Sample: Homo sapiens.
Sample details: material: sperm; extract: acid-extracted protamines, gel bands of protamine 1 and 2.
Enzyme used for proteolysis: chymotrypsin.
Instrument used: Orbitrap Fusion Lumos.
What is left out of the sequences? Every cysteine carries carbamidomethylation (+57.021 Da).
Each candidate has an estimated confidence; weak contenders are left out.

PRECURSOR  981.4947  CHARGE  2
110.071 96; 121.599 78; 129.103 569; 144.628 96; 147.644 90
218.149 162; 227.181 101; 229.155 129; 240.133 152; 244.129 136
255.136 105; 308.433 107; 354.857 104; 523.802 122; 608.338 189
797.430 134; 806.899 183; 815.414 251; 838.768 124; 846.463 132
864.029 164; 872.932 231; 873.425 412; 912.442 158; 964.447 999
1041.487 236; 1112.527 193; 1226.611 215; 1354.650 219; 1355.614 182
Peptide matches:
1. VRTPEVDDEALEKFDKA, fairly high, 90%
Mods: none | Formula: C85H136N22O31 | Calculated monoisotopic mass: 1960.9742 Da | Precursor mass error: +0.3 ppm | Intensity explained: 32% | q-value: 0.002 | Protein match: Beta-lactoglobulin (LGB, P02754) | Species: Bos taurus | Neutral mass: 1960.975 Da | Specificity: one end was not made by the enzyme
Assigned peaks:
110.071 96 unknown; 121.599 78 unknown; 129.103 569 unknown; 144.628 96 unknown; 147.644 90 unknown
218.149 162 y2; 227.181 101 unknown; 229.155 129 unknown; 240.133 152 unknown; 244.129 136 unknown
255.136 105 unknown; 308.433 107 unknown; 354.857 104 unknown; 523.802 122 unknown; 608.338 189 y5
797.430 134 b7; 806.899 183 b14-NH3 2+; 815.414 251 b14 2+; 838.768 124 unknown; 846.463 132 unknown
864.029 164 unknown; 872.932 231 b15 2+; 873.425 412 unknown; 912.442 158 b8; 964.447 999 unknown
1041.487 236 b9; 1112.527 193 b10; 1226.611 215 unknown; 1354.650 219 b12; 1355.614 182 unknown